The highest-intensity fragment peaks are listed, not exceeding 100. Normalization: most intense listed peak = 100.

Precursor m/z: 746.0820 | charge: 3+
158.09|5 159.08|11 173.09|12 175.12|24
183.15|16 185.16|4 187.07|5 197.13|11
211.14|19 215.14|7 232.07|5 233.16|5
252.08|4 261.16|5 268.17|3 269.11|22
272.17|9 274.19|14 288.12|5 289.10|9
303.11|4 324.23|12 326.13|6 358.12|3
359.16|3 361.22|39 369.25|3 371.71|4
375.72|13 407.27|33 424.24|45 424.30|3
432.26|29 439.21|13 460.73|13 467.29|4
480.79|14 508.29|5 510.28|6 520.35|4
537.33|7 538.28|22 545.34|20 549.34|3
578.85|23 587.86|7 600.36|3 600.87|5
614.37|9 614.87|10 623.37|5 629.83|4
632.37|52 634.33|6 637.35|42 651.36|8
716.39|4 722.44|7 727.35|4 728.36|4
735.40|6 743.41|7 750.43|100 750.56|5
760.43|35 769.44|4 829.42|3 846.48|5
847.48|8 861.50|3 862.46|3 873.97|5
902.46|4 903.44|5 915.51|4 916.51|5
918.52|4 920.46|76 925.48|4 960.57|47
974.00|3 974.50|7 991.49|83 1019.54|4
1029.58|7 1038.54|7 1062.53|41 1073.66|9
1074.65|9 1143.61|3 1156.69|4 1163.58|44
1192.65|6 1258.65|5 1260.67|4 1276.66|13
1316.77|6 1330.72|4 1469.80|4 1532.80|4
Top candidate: MHGLVVLPLLTAAC[+57.0215]QSLASVR
Confidence in the match: confident
Also possible: -
Calculated monoisotopic mass: 2235.2232 Da
Share of listed intensity explained: 81%
Cleavages seen: 19 of 20
Protein's organism: Homo sapiens
Peak identities: 158.09: y1-NH3, 159.08: internal AS, 173.09: internal TA, 175.12: y1, 183.15: internal LP-CO, 197.13: internal LT-H2O, 211.14: internal LP, 215.14: internal LT, 232.07: internal AC[+57.0215], 269.11: b2, 274.19: y2, 289.10: internal C[+57.0215]Q, 303.11: internal AAC[+57.0215], 324.23: internal LPL, 326.13: b3, 361.22: y3, 369.25: internal GLVV, 371.71: y7-H2O 2+, 375.72: b7 2+, 424.24: b8 2+, 432.26: y4, 439.21: b4, 460.73: y8 2+, 480.79: b9 2+, 510.28: a5, 537.33: b10 2+, 538.28: b5, 545.34: y5, 578.85: b11-H2O 2+, 587.86: b11 2+, 614.37: y6-H2O, 623.37: b12 2+, 629.83: y12-H2O 2+, 632.37: y6, 637.35: b6, 722.44: a7, 743.41: y7-NH3, 750.43: b7, 760.43: y7, 847.48: b8, 902.46: y8-H2O, 903.44: y8-NH3, 920.46: y8, 960.57: b9, 991.49: y9, 1062.53: y10, 1073.66: b10, 1074.65: b10 M+1, 1156.69: b11-H2O, 1163.58: y11, 1258.65: y12-H2O, 1276.66: y12, 1316.77: b13

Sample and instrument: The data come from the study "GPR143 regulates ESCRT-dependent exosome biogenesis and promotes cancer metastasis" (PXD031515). Source organism: Homo sapiens. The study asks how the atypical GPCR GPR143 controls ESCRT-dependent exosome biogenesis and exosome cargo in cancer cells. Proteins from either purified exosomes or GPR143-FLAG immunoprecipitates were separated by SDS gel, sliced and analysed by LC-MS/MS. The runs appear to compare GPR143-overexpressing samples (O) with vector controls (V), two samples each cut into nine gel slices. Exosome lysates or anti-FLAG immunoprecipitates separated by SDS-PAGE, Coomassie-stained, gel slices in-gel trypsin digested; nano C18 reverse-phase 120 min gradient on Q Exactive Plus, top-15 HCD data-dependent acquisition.